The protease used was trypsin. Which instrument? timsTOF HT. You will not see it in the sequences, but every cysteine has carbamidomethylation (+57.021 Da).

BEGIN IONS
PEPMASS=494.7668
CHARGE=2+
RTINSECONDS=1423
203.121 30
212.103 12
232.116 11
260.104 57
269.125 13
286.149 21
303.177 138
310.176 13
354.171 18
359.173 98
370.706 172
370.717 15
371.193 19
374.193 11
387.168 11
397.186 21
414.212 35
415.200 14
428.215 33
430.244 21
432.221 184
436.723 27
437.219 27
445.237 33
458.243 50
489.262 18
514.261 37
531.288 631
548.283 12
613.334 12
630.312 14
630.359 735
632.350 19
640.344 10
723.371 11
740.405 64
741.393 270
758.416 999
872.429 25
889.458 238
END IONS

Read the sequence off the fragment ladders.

The precursor's neutral mass is 987.519 Da, given m/z 494.7668 and charge 2+.

y fragments, read from the C-terminus, starting with one water and one proton (19.018):
y2 303.177: +284.159 = a gap (could be Q + R, in either order)
y3 432.221: +129.044 = E
y4 531.288: +99.067 = V
y5 630.359: +99.071 = V
y6 758.416: +128.057 = Q
y7 889.458: +131.042 = M
Step from the last y ion to MH+: 99.07 = V

b ions: N-terminus first, starting mass one proton (1.007):
b 359.173: +358.166 = an open gap
b 458.243: +99.070 = V

From these steps alone: VMQVVE[284.159 Da].

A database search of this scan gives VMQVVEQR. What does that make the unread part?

The gap of 284.159 is QR, calculated 284.160.
The whole peptide comes to 987.517 Da, against 987.519 measured.

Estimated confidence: confident, 99%
Peaks accounted for: 303.177 (y2+), 432.221 (y3+), 531.288 (y4+), 630.359 (y5+), 758.416 (y6+), 889.458 (y7+), 445.237 (y7++), 359.173 (b3+), 458.243 (b4+), 286.149 (y2-NH3+), 414.212 (y3-H2O+), 415.200 (y3-NH3+), 514.261 (y4-NH3+), 613.334 (y5-NH3+), 740.405 (y6-H2O+), 741.393 (y6-NH3+), 370.706 (y6-H2O++), 371.193 (y6-NH3++), 872.429 (y7-NH3+), 436.723 (y7-NH3++), 203.121 (a2+), 260.104 (internal-MQ)